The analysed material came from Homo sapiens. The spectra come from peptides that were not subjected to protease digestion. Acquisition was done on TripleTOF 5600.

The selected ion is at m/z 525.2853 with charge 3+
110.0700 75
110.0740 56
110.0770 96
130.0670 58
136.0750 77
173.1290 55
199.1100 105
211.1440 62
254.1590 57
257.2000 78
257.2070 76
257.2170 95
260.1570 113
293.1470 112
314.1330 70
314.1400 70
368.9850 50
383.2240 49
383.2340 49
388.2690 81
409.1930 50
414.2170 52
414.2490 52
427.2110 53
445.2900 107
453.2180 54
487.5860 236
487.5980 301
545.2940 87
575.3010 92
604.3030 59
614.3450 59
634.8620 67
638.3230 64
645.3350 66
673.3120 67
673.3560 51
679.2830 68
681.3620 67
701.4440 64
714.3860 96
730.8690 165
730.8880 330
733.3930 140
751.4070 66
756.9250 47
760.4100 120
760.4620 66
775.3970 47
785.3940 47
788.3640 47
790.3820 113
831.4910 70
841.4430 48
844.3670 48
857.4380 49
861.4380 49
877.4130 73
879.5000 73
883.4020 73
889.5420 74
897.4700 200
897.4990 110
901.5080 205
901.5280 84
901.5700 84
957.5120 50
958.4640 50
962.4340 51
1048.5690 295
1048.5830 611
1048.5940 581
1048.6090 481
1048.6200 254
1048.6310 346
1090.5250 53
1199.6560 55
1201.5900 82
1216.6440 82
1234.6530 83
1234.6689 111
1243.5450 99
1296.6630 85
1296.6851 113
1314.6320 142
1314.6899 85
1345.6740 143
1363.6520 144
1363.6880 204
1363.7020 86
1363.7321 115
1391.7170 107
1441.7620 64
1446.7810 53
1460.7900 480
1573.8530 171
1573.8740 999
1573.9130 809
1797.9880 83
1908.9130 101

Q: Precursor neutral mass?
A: It is 1572.834 Da, since (m/z − 1.00728) × 3 gives that value.

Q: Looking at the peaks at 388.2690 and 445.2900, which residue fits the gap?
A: Subtraction gives 57.0210, which matches the residue mass of glycine (G) (57.0215).

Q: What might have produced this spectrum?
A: LPESLHHSLDGKLQ (prob. 0.99)

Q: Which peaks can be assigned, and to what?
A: 1460.7900 y13, 487.5860 y13^3+, 897.4700 y8, 1573.8530 precursor, 730.8690 y13^2+, 1345.6740 y12-H2O, 760.4100 y7, 260.1570 y2, 445.2900 y4, 714.3860 b13^2+, 1363.7020 y12, 1314.6899 b12, 1296.6630 b12-H2O, 1234.6530 y11, 1216.6440 y11-H2O, 388.2690 y3, 110.0700 imm H, 879.5000 y8-H2O, 211.1440 b2, 427.2110 b4, 673.3560 y12-H2O^2+, 409.1930 b4-H2O